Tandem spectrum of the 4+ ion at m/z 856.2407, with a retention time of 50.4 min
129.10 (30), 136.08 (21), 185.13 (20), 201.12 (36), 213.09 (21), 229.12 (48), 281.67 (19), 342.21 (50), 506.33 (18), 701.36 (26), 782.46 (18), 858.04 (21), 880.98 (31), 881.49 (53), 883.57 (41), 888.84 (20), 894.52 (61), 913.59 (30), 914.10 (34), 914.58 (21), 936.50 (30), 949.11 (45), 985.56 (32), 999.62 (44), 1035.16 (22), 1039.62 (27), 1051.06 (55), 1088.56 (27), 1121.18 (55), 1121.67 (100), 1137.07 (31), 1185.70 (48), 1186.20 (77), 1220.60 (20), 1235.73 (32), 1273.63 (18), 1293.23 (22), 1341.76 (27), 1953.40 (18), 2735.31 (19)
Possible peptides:
#1 EVILATNPDVEGDATALYLAQLIKPLGLKVTR (prob. 0.90)
Modified residues: none | Chemical formula: C155H261N39O47 | Theoretical neutral mass: 3420.9232 Da | Mass error: +3.1 ppm | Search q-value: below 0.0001 | From protein: Recombination protein RecR (recR, A0A1M6HTX5) | Position in protein: 139-170 | Precursor neutral mass: 3420.934 Da | Order taken from the database: E1-V2, L4-N7, P8-V10, G12-D13, L17-I23, P25-R32
What each peak is:
1121.67	y21(2+)+i
1186.20	y22(2+)+i
894.52	y25(3+)
1121.18	y21(2+)
342.21	b3
229.12	b2
1185.70	y22(2+)
949.11	y17(2+)
999.62	y18(2+)
883.57	y8
201.12	a2
913.59	y16(2+)
1035.16	y19(2+)
136.08	Imm-Y
1220.60	b12-H2O
506.33	y9(2+)

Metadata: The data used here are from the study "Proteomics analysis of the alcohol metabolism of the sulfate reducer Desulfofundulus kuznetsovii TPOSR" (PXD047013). The sample originates from Desulfofundulus sp. TPOSR. Conditions of this sample: strain: TPOSR (DSM 110707); genome: GCF_011393055.1; material: cells; treatment: lactate (20 mM) as electron donor; time: mid-exponential phase. Enzyme used for proteolysis: trypsin. Recorded with HCD fragmentation (instrument: Orbitrap Exploris 480).